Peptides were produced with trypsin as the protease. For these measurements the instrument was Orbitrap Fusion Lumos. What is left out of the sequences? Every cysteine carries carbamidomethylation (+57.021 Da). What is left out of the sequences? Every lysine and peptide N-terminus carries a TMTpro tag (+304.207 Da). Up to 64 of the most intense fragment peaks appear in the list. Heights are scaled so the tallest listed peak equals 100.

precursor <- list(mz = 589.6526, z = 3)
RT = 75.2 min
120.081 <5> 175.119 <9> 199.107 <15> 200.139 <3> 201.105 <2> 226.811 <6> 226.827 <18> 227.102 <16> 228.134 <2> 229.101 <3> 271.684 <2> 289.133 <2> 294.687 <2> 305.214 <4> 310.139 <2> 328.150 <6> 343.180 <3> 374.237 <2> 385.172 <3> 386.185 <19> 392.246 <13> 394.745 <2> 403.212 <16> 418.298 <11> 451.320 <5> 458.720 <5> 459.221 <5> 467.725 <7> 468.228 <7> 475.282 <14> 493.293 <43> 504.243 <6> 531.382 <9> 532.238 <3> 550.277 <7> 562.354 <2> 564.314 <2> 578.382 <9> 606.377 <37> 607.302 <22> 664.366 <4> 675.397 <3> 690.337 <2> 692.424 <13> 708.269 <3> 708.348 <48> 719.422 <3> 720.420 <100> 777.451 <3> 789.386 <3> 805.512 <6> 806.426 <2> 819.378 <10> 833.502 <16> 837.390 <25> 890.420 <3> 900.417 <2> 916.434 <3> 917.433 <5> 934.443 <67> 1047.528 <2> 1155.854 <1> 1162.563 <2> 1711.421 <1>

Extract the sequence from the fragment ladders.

The precursor appears at m/z 589.6526 with charge 3+; its neutral mass is 1765.936 Da.

y ladder from the C-terminus, baseline water + proton = 19.018:
y1 175.119: +156.101 = R
y3 403.212: +228.093 = possibly D + L/I, or E + V, or M + P, or N + N (order not shown)
y4 550.277: +147.065 = F
y5 607.302: +57.025 = G
y6 708.348: +101.046 = T
y7 837.390: +129.042 = E
y8 934.443: +97.053 = P
y9 1047.528: +113.085 = L/I
Remainder from the last y ion to MH+: 719.42 = an unresolved gap

Stepping through the b ions from the N-terminus, beginning from a proton (1.007):
b1 392.246: +391.239 = S with the terminal +304.21
b2 493.293: +101.047 = T
b3 606.377: +113.084 = L/I
b4 720.420: +114.043 = N
b5 833.502: +113.082 = L/I

Result: STLNLPETGF{228.093}R, incomplete where a mass is shown. Each L may be isoleucine.

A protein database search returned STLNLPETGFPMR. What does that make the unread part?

228.093 = PM (calculated 228.093)
The peptide's calculated mass is 1765.936 Da.

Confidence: 0.99
Assignments: 120.081 imm(F); 175.119 y1; 199.107 int PE-CO; 200.139 int LN-CO; 201.105 int PM-CO; 227.102 int PE; 228.134 int LN; 229.101 int PM; 289.133 y2-NH3; 305.214 cleaved tag; 310.139 int PET-H2O; 328.150 int PET; 385.172 int PETG; 386.185 y3-NH3; 392.246 b1; 403.212 y3; 458.720 y8-H2O^2; 459.221 y8-H2O^2 isotope; 467.725 y8^2; 468.228 y8^2 isotope; 475.282 b2-H2O; 493.293 b2; 532.238 int PETGF; 550.277 y4; 578.382 a3; 606.377 b3; 607.302 y5; 690.337 y6-H2O; 692.424 a4; 708.348 y6; 720.420 b4; 805.512 a5; 819.378 y7-H2O; 833.502 b5; 837.390 y7; 916.434 y8-H2O; 934.443 y8; 1047.528 y9